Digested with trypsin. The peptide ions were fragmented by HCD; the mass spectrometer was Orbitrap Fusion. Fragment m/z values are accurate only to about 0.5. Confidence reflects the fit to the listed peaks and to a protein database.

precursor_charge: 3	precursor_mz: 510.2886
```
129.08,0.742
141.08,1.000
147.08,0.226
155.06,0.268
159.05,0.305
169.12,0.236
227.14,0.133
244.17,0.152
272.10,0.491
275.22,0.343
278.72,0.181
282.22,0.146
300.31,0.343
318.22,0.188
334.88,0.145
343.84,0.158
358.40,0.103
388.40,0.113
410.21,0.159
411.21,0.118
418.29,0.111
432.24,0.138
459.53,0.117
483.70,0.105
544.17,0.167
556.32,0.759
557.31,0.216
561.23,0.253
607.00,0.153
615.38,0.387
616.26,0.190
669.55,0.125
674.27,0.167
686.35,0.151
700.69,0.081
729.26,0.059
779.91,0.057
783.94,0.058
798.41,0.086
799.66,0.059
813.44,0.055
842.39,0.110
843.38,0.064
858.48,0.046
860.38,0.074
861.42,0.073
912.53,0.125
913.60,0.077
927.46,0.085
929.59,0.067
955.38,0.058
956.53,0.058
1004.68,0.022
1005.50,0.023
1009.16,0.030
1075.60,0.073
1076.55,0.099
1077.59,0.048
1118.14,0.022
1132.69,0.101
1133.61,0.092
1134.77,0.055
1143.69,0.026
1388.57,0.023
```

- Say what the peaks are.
  * 556.32 = y5
* 129.08 = y1-H2O
* 272.10 = a2
* 615.38 = y11++
* 275.22 = y2
* 300.31 = b2
* 159.05 = imm. W
* 147.08 = y1
* 557.31 = y5 iso1
* 278.72 = y5++
* 282.22 = b2-H2O
* 669.55 = y6
* 912.53 = y8
* 459.53 = y4
* 388.40 = y3
* 842.39 = b7-H2O
* 1132.69 = y10
* 1133.61 = y10 iso1
* 798.41 = y7
* 913.60 = y8 iso1
* 860.38 = b7
* 1075.60 = y9
* 955.38 = b8-H2O

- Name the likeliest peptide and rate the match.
  - IWPGYNELPAIKK (near certain, 99%)

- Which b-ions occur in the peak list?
  b2 and b7.

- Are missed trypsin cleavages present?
  The enzyme failed to cut after K12, giving a count of 1.

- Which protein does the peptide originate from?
  cyclin-dependent kinase (cdk11b.S, A0A8J0TD03), residues 699 to 711 (shared; other genes: 2).